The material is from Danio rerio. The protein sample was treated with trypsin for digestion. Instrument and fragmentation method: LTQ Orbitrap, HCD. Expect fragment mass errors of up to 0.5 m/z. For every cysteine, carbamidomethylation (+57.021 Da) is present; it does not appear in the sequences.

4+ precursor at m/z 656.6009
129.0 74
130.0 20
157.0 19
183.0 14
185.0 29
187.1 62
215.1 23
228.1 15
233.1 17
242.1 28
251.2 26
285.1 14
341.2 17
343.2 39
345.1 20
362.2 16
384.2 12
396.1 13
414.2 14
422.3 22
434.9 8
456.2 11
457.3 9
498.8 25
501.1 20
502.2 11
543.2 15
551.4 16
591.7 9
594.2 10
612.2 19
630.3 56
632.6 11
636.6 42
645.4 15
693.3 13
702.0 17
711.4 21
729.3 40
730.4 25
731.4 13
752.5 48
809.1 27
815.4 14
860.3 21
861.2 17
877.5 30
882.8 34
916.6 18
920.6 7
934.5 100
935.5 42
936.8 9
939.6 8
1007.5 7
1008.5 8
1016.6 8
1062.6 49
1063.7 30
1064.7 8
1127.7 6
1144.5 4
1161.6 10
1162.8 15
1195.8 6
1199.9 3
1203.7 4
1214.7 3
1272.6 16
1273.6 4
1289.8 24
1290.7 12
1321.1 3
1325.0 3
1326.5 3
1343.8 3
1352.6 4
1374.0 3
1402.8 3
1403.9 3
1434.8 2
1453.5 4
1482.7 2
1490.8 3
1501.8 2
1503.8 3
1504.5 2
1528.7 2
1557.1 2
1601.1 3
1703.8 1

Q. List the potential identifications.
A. SPTSQEVMFLTIQVKGPTQEFKK
Posterior probability: 98%

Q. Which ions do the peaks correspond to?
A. 422.3 [y3 +FKK], 551.4 [y4 +E], 877.5 [y7 +PTQ], 934.5 [y8 +G], 1062.6 [y9 +K], 1161.6 [y10 +V], 1289.8 [y11 +Q], 645.4 [y11²⁺], 1402.8 [y12 +I], 702.0 [y12²⁺], 1503.8 [y13 +T], 752.5 [y13²⁺], 809.1 [y14²⁺ +L], 882.8 [y15²⁺ +F], 632.6 [y16³⁺ +M], 185.0 [b2 +SP], 187.1 [b4²⁺ +TS], 501.1 [b5 +Q], 251.2 [b5²⁺], 630.3 [b6 +E], 729.3 [b7 +V], 860.3 [b8 +M], 1007.5 [b9 +F], 916.6 [y8-H2O], 612.2 [b6-H2O], 711.4 [b7-H2O], 157.0 [a2], 935.5 [y8 13C], 1063.7 [y9 13C], 1290.7 [y11 13C]

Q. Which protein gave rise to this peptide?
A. Alpha-2-macroglobulin (A2M, Q7SIH1, Bos taurus), residues 94 to 116.

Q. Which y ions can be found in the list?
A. y3, y4, y7, y8, y9, y10, y11, y12, y13, y14, y15 and y16.